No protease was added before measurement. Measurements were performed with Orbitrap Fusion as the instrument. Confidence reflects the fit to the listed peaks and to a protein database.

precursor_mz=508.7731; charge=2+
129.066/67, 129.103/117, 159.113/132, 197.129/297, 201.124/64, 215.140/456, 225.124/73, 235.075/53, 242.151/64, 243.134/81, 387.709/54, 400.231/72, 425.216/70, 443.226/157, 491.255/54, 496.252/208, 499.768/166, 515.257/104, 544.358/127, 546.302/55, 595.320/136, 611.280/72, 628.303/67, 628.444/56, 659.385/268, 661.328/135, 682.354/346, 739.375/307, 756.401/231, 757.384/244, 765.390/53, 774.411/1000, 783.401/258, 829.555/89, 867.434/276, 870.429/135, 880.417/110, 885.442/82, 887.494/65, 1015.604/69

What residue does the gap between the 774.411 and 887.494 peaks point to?
The distance between the peaks is 113.083, which fits the residue mass of leucine or isoleucine (L/I), 113.084.

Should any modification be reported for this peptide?
None to report.

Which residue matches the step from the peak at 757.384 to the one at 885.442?
A residue mass of 128.059, that of glutamine (Q), matches the observed gap of 128.058.

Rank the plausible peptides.
EIDDRKQL (99%)

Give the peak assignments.
a2 at 215.140 | b2-H2O at 225.124 | y2-H2O at 242.151 | b2 at 243.134 | y6 2+ at 387.709 | internal DRK at 400.231 | b7 2+ at 443.226 | prec-H2O 2+ at 499.768 | internal DDRK at 515.257 | y4 at 544.358 | b5-H2O at 611.280 | y5 at 659.385 | b6-H2O at 739.375 | y6-H2O at 756.401 | b6 at 757.384 | y6 at 774.411 | b7-H2O at 867.434 | b7 at 885.442 | y7 at 887.494

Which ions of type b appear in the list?
b2, b6 and b7.